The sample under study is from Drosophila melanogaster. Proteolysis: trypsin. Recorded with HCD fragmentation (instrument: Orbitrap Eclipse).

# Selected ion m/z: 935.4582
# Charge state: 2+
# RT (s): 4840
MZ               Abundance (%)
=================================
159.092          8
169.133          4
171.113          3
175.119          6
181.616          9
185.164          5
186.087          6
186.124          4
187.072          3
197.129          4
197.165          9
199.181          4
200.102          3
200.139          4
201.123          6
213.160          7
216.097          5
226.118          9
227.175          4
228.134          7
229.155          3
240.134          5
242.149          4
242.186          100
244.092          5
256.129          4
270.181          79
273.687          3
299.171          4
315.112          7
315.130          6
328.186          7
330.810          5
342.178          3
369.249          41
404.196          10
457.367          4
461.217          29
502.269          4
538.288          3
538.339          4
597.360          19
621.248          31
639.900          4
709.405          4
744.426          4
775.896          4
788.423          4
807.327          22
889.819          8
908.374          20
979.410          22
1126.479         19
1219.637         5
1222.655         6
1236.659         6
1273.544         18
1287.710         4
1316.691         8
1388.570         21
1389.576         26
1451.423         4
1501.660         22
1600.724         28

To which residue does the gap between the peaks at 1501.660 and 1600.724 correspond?
Observed 99.064, residue mass 99.068, matched to valine (V).

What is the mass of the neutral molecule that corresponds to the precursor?
The calculation (m/z − 1.00728) × 2 returns 1868.902 Da.

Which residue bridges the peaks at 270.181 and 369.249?
The spacing of 99.068 matches valine (V), whose residue mass is 99.068.

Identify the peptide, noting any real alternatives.
(cam)-LVVLDFFATWC(cam)GPC(cam)K, 90%

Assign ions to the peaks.
159.09 [imm. W], 171.11 [b1], 185.16 [int. VL-28], 213.16 [int. VL], 242.19 [a2], 270.18 [b2], 315.11 [int. C(cam)GP], 328.19 [int. VLD], 369.25 [b3], 404.20 [y3], 461.22 [y4], 597.36 [b5], 621.25 [y5], 744.43 [b6], 807.33 [y6], 908.37 [y7], 979.41 [y8], 1126.48 [y9], 1273.54 [y10], 1388.57 [y11], 1389.58 [y11 M+1], 1501.66 [y12], 1600.72 [y13]

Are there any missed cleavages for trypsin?
The peptide contains none.

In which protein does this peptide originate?
Thioredoxin-2 (Trx2, Q9V429), residues 22 to 36.